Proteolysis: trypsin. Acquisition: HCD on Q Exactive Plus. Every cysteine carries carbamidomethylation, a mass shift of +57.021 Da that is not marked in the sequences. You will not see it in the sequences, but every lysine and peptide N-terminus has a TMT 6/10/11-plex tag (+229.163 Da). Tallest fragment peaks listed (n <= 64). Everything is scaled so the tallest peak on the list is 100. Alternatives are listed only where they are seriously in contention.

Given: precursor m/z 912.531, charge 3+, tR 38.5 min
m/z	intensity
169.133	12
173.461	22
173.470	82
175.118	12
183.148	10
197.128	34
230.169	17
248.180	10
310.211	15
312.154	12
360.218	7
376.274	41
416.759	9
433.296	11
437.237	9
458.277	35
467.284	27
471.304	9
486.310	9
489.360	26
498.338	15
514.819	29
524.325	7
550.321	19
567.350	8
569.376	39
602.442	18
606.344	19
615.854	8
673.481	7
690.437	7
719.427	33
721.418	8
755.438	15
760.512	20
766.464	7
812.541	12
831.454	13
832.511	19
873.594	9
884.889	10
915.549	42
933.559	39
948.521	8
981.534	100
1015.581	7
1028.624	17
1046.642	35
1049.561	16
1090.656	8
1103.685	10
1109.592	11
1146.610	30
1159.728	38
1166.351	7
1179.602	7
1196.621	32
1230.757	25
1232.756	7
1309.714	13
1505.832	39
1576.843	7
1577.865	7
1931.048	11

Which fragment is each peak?
- 175.12: y1
- 498.34: y4
- 569.38: y5
- 755.44: y7
- 981.53: y9
- 1109.59: y10
- 1196.62: y11
- 1309.71: y12
- 1505.83: y14
- 606.34: b3
- 719.43: b4
- 832.51: b5
- 933.56: b6
- 1046.64: b7
- 1159.73: b8
- 1230.76: b9
- 1179.60: y11-NH3
- 915.55: b6-H2O
- 1028.62: b7-H2O
- 169.13: int. PV-CO
- 197.13: int. PV
- 310.21: int. PVL
- 230.17: intact tag

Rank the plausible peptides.
FTQILTLLAPVLSQPEADAPLIR
P(correct): 99%

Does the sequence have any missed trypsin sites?
No.